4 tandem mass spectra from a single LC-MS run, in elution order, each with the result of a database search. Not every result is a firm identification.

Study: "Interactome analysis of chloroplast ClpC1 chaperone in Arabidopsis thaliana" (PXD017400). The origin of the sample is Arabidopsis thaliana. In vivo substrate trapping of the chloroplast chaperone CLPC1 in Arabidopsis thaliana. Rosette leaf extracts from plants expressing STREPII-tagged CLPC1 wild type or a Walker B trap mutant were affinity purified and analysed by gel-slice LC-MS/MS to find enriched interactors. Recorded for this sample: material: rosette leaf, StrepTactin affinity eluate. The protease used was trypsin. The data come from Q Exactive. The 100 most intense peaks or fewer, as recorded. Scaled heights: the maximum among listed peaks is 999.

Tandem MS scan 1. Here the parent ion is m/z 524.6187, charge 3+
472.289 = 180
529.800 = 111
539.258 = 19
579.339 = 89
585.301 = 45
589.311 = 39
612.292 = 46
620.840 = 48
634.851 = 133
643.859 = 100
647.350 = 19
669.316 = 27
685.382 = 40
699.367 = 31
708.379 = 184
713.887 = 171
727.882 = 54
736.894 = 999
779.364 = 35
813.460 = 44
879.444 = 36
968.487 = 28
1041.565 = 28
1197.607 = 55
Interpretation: VGET[Formyl]VDLVGLRETR (confidence 0.90)
Modifications: formylation on T4; Mass error: +1.8 ppm
Ion assignments: 472.289 y8++, 529.800 y9++, 579.339 y10++, 643.859 y11++, 708.379 y12++, 736.894 y13++, 699.367 b13++, 813.460 y7-NH3, 1041.565 y9-NH3, 634.851 y11-H2O++, 727.882 y13-H2O++

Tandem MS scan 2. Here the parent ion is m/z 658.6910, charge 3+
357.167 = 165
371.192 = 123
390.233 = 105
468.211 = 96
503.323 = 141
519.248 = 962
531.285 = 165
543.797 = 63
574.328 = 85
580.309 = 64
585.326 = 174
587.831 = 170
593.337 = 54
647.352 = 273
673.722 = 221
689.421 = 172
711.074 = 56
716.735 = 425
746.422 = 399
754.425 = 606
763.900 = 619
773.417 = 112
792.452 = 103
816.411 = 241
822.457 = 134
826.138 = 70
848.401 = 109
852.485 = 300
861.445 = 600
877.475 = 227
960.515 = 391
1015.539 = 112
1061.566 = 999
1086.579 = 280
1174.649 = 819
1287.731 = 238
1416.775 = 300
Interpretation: TTQVQEILTVDVKPGW[Dioxidation]K (confidence 0.85)
Modifications: dioxidation on W16; Mass error: +2.1 ppm
Ion assignments: 647.352 y5, 746.422 y6, 861.445 y7, 960.515 y8, 1061.566 y9, 531.285 y9++, 1174.649 y10, 587.831 y10++, 1287.731 y11, 1416.775 y12, 822.457 y14++, 877.475 y15-H2O++, 371.192 int(QEI)

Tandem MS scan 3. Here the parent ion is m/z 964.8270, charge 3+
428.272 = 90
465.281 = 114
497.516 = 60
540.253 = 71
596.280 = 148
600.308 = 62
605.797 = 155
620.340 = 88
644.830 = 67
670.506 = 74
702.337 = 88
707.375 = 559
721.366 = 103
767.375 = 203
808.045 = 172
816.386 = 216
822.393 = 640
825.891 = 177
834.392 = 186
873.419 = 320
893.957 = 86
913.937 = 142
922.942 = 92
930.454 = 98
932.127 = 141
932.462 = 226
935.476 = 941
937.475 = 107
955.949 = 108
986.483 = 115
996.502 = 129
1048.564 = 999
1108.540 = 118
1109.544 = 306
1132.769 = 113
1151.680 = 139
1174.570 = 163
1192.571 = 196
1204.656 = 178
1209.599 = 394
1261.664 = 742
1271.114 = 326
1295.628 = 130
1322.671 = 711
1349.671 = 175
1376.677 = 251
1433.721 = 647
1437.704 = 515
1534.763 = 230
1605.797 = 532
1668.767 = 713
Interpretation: VPGVSESQFKLDATGN[Deamidated]GGVIIDSGTSVTR (confidence 0.90)
Modifications: deamidation on N16; Mass error: +2.7 ppm
Ion assignments: 620.340 y6, 707.375 y7, 822.393 y8, 935.476 y9, 1048.564 y10, 1204.656 y12, 1261.664 y13, 1376.677 y14, 1433.721 y15, 1534.763 y16, 1605.797 y17, 816.386 b16++, 873.419 b18++, 922.942 b19++, 721.366 b14-H2O++, 913.937 b19-H2O++

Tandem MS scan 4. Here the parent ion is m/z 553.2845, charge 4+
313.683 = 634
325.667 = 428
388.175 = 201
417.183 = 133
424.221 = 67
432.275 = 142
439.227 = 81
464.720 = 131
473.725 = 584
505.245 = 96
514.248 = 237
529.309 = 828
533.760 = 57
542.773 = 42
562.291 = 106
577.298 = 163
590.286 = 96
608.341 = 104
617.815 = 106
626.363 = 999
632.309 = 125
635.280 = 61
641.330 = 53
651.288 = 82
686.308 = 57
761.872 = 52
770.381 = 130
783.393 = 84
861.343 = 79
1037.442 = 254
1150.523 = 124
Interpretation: LADVDLSGNQLYGTIPPSLGR and an aluminium ion in place of three protons (+23.958 Da), position not fixed by the fragments (confidence 0.40)
Ion assignments: 529.309 y5, 626.363 y6, 313.683 y6++, 651.288 b6, 1037.442 b10, 1150.523 b11, 608.341 y6-H2O